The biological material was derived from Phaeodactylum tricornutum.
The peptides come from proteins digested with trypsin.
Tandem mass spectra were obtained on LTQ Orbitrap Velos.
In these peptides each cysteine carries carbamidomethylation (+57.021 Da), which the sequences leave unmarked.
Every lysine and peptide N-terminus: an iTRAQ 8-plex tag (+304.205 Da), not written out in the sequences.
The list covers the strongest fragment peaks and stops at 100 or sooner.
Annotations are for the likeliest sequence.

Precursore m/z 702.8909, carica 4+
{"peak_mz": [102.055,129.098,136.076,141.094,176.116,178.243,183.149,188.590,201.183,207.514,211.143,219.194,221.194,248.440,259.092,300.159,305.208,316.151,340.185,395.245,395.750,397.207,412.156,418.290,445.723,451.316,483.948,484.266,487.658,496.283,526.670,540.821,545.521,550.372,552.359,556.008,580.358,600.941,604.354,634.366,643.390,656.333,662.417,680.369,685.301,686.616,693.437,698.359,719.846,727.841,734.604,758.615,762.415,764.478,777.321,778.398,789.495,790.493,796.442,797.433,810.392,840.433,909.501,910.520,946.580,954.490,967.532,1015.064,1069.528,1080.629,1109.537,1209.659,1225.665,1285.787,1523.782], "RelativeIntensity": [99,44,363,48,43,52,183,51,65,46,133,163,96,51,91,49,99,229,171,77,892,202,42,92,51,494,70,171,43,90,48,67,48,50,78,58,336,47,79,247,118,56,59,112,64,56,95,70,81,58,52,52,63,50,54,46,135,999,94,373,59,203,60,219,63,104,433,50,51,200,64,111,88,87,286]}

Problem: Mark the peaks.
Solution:
102.055,imm. E
136.076,imm. Y
183.149,internal PL-28
211.143,internal PL
259.092,internal EE
340.185,internal PLE
395.750,y4^2
397.207,internal PLEG
451.316,y1
580.358,y2
634.366,b3
643.390,y9^2
693.437,y3
790.493,y4
797.433,b4
910.520,b5
946.580,y6
967.532,b6
1080.629,b7
1209.659,b8
1523.782,b11

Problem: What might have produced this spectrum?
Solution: SLEYIGLEEGQPLEGVPIEK (99%)

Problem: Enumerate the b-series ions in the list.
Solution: b3, b4, b5, b6, b7, b8 and b11.

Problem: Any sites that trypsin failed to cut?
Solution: There are none.